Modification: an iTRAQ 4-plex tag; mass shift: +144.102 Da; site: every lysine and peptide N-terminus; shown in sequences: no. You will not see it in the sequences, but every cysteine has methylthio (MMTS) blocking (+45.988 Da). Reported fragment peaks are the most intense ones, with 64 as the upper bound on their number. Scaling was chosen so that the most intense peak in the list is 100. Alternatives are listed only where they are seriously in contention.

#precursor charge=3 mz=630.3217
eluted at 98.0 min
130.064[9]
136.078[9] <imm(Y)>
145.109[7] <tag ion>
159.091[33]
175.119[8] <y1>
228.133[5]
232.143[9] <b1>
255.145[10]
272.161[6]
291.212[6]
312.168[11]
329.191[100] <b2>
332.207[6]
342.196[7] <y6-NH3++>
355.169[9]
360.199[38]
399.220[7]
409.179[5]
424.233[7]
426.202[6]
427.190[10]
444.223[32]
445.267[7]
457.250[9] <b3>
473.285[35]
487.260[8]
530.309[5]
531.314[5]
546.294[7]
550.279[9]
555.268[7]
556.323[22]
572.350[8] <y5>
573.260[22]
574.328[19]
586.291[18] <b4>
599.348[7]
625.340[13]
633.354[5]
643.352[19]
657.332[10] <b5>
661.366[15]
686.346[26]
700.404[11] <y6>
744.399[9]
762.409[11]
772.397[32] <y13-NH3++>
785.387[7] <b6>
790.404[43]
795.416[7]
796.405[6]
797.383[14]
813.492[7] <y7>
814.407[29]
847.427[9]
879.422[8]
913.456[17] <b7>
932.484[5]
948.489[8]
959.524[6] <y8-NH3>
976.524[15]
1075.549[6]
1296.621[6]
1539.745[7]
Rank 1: SPQEAQQYLQGVIQR - probable, 90%
Mods: only the fixed ones
Formula: C79[13C]3H133N24[15N]O26
Precursor mass error: -26.0 ppm
Share of listed intensity explained: 30%
Bond coverage: 11 of 14
Protein match: Chain-length determining protein (DN052_13100, A0A2W1K1B3)
Taxon: Acidithiobacillus ferrooxidans
Precursor neutral mass: 1887.943 Da
Stretches of unproven order: G11-Q14

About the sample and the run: Source organism: Acidithiobacillus ferrooxidans ATCC 53993. Proteolysis was carried out with trypsin. Mass spectrometer: TripleTOF 5600.